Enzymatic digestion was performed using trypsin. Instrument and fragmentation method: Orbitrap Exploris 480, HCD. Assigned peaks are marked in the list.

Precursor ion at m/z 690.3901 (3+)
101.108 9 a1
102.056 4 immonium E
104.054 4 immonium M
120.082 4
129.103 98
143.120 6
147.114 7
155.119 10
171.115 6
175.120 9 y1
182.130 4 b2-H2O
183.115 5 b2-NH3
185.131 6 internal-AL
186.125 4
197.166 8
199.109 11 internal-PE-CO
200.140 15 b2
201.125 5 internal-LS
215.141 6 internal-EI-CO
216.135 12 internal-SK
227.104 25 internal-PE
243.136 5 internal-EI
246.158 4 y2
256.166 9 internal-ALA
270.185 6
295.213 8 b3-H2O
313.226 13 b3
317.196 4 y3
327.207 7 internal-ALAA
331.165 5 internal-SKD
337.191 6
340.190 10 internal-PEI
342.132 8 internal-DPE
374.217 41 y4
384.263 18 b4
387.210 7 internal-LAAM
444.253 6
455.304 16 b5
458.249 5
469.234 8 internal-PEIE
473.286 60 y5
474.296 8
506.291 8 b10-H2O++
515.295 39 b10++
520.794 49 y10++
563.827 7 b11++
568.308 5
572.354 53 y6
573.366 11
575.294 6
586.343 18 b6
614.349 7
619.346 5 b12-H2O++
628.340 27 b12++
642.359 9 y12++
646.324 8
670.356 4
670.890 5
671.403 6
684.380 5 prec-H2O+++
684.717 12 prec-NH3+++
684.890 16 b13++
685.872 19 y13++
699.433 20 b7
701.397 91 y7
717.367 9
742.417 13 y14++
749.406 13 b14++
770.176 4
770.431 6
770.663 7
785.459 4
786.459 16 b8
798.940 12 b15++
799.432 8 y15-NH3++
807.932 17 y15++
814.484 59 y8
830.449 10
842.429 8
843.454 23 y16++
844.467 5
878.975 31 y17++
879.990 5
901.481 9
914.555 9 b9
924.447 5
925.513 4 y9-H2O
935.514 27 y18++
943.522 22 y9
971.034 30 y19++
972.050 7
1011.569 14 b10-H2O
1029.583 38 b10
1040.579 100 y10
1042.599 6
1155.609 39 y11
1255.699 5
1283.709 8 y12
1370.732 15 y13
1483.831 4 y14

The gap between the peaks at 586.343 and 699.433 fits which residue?
The gap comes to 113.090. The residue that fits is leucine or isoleucine (L/I), residue mass 113.084.

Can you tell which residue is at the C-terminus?
It is arginine (R).

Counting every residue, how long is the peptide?
It contains 20 residues.

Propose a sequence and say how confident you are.
1. KALAAMLSKDPEIEVVGAAR (high)

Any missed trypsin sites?
The number of missed sites is 2: after K1 and K9.

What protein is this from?
Protein-glutamate methylesterase/protein-glutamine glutaminase (cheB, A0A4P6HJA2, Solidesulfovibrio carbinolicus), residues 15 to 34.

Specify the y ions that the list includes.
y1, y2, y3, y4, y5, y6, y7, y8, y9, y10, y11, y12, y13, y14, y15, y16, y17, y18 and y19.